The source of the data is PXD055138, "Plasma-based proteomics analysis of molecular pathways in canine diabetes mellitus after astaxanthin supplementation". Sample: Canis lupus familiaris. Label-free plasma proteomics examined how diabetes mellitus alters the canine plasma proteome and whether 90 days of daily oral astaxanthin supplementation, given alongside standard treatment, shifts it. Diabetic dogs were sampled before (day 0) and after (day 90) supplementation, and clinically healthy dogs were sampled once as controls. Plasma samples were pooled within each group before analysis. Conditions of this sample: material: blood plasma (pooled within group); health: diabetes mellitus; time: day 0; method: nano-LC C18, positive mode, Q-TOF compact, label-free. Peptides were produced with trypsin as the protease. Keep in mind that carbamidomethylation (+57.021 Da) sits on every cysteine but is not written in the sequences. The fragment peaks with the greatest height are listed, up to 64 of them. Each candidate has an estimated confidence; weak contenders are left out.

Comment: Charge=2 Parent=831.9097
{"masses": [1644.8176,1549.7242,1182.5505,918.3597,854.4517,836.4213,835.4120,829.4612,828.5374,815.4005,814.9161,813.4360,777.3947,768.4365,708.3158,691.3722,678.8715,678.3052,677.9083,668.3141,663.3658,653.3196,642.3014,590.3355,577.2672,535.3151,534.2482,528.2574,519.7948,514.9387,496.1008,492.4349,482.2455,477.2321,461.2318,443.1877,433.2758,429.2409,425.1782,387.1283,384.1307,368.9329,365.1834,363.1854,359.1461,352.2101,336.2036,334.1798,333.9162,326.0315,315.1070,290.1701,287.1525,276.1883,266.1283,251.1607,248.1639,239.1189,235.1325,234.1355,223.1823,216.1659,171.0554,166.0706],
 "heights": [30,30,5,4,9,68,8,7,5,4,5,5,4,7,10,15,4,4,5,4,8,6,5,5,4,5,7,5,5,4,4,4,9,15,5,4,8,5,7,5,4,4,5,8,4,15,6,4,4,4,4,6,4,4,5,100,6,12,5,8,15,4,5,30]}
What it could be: {"LHTEGDGVYTLNSEK": "99%"}
Modifications: none; Chemical formula: C71H111N19O27; Backbone bonds with an ion: 10 of 14; Observed mass: 1661.805 Da; Order not shown by the fragments: G5-D6, G7-V8, S13-K15
Annotated peaks:
- y3, 363.19
- y4, 477.23
- y5, 590.34
- y6, 691.37
- y7, 854.45
- y11, 1182.55
- y14, 1549.72
- b2, 251.16
- b3, 352.21
- b6, 653.32
- y7-H2O, 836.42
- b3-H2O, 334.18
- b10-H2O++, 528.26
- b12-NH3++, 642.30
- internal HTEG, 425.18